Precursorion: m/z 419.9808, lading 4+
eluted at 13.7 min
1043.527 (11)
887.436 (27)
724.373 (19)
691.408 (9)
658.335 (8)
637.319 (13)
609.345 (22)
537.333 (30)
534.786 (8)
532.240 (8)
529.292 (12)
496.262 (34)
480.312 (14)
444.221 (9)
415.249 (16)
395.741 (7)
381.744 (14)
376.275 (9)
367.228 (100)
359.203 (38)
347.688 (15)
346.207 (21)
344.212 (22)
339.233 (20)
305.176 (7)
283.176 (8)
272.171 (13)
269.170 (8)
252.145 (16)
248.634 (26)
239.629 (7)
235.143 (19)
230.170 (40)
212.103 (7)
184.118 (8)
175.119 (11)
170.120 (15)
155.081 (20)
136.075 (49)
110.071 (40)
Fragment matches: b1 (367.228) | Imm-Y (136.075) | intact tag (230.170) | Imm-H (110.071) | y3 (359.203) | y4 (496.262) | b3 (537.333) | y7 (887.436) | y4^2+ (248.634) | y5 (609.345) | b5^2+ (346.207) | GP internal (155.081) | a1 (339.233) | y6 (724.373) | b2 (480.312) | y2 (272.171) | y1 (175.119) | y9 (1043.527) | y7^2+ (444.221) | b5 (691.408) | PGVYD internal (532.240) | b1^2+ (184.118) | b8^2+ (534.786) | b3^2+ (269.170) | GPG internal (212.103) | y5^2+ (305.176) | b6^2+ (395.741) | y4-18^2+ (239.629)
Proposed sequence: [+229.1629]-HIGPGVYDIHSPR
P(correct): 99%
Calculated monoisotopic mass: 1675.8997 Da | Error: -3.4 ppm | Explained intensity: 79% | Cleavages seen: 12 of 12 | From protein: 5-methyltetrahydropteroyltriglutamate--homocysteine S-methyltransferase (CTHT_0023250, G0S4R4) | Taxon: Chaetomium thermophilum

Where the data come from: Source organism: Thermochaetoides thermophila. The sample: strain: CGMCC 3.17990; material: mycelium; medium: CCM medium; time: 3 days growth; temperature: 30, 50 and 55 °C mixed in one TMT set; fraction: 7. Protease: trypsin. Which instrument and fragmentation? Q Exactive Plus and HCD.